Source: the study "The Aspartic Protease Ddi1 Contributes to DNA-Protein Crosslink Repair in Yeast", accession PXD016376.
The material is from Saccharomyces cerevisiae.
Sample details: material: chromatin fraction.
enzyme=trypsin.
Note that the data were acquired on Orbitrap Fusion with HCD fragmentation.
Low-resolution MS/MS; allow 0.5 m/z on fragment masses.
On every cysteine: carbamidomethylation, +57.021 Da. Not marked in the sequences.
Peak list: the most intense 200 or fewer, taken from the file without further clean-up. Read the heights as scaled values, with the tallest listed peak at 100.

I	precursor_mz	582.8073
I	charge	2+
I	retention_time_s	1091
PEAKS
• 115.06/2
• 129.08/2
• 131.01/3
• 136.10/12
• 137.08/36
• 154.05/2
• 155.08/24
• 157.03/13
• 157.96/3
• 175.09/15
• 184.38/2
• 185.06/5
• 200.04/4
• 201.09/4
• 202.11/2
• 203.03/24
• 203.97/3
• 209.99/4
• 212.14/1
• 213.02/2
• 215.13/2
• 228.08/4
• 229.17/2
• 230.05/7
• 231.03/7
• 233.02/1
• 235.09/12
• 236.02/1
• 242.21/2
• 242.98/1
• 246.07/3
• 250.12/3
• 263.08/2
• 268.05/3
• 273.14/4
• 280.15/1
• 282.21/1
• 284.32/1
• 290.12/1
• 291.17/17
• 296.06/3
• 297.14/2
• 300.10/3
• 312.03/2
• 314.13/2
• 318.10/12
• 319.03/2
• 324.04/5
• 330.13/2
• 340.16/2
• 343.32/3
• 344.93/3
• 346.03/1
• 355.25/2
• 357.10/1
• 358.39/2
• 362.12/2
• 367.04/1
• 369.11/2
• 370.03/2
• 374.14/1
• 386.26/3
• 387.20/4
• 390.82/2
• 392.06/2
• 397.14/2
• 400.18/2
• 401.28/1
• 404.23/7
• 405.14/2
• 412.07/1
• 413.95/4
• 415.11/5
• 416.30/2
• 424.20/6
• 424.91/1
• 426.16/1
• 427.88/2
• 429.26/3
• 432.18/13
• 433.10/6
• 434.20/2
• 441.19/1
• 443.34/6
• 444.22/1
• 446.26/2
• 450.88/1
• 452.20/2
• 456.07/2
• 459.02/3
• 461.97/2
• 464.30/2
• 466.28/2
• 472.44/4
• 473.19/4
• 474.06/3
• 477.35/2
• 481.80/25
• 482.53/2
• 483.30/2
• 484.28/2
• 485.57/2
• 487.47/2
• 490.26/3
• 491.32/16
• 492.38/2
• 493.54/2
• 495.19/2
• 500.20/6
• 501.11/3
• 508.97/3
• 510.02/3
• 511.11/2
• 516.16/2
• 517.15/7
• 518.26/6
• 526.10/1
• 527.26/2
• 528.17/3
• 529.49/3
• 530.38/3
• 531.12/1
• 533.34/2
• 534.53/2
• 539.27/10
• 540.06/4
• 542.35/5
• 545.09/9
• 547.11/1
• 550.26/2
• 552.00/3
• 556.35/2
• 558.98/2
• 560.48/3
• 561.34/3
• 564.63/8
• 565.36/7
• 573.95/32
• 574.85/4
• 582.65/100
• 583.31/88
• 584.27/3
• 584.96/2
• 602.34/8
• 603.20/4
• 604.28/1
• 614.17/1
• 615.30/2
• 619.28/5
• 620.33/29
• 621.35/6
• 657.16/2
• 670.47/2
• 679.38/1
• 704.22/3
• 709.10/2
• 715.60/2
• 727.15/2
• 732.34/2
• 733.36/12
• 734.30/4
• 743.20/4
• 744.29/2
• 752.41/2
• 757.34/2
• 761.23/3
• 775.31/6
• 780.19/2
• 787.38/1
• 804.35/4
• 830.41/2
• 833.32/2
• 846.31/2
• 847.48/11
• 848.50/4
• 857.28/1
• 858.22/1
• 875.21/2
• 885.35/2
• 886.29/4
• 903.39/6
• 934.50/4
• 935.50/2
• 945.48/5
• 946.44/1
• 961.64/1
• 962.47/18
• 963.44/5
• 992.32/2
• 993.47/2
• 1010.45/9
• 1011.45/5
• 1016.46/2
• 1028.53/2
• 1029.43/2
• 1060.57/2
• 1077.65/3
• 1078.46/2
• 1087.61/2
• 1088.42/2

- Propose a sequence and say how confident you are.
  SDDNIESIK(+8)K(+8) 99%

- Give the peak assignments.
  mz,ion
155.08,y1
291.17,y2
404.23,y3
491.32,y4
620.33,y5
733.36,y6
847.48,y7
424.20,y7^2
962.47,y8
481.80,y8^2
539.27,y9^2
203.03,b2
318.10,b3
432.18,b4
545.09,b5
761.23,b7
1010.45,b9
137.08,y1-18
273.14,y2-18
602.34,y5-18
945.48,y8-17
185.06,b2-18
300.10,b3-18
415.11,b4-17
528.17,b5-17
657.16,b6-17
743.20,b7-18
857.28,b8-17
175.09,a2
517.15,a5
573.95,precursor-18^2
405.14,y3 13C
416.30,b4-17 13C
492.38,y4 13C
603.20,y5-18 13C
621.35,y5 13C
734.30,y6 13C
744.29,b7-18 13C
848.50,y7 13C
946.44,y8-17 13C
963.44,y8 13C
1011.45,b9 13C

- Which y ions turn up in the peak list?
  y1, y2, y3, y4, y5, y6, y7, y8 and y9.

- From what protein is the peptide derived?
  Uridylate kinase (URA6, P15700), residues 149 to 158.